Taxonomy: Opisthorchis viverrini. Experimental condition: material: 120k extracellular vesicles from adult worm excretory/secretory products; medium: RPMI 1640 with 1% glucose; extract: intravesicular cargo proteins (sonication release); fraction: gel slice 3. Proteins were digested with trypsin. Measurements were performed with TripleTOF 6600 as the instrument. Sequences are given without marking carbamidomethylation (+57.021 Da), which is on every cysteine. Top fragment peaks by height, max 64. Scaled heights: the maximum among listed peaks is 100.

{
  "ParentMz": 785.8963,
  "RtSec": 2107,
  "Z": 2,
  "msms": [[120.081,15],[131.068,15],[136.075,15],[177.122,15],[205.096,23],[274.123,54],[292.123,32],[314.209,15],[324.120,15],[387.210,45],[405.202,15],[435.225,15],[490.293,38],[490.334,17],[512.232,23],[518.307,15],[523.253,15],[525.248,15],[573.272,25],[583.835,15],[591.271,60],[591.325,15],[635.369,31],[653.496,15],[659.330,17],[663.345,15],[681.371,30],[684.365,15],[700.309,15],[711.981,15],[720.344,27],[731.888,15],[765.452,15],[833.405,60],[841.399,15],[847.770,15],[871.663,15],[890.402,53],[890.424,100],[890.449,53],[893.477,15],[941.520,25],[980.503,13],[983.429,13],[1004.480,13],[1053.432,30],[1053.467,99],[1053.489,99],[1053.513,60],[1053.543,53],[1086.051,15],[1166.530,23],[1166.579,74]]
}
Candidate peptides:
- GFSLLYGLEPDMTK [0.99]
Mods: none; Molecular formula: C72H111N15O22S; Theoretical neutral mass: 1569.7749 Da; Precursor error: +2.0 ppm; Backbone bonds with an ion: 8 of 13; Protein match: CUB domain-containing protein (T265_11365, A0A074Z389); Protein positions: 74-87; Species: Opisthorchis viverrini; Residues the ladder does not order: G1-F2, P10-K14
Annotation: 591.271 is y5; 720.344 is y6; 833.405 is y7; 890.424 is y8; 1053.489 is y9; 1166.579 is y10; 205.096 is b2; 292.123 is b3; 405.202 is b4; 518.307 is b5; 681.371 is b6; 980.503 is b9; 573.272 is y5-H2O; 274.123 is b3-H2O; 387.210 is b4-H2O; 663.345 is b6-H2O; 490.293 is a5; 314.209 is int. SLL; 120.081 is imm(F); 136.075 is imm(Y)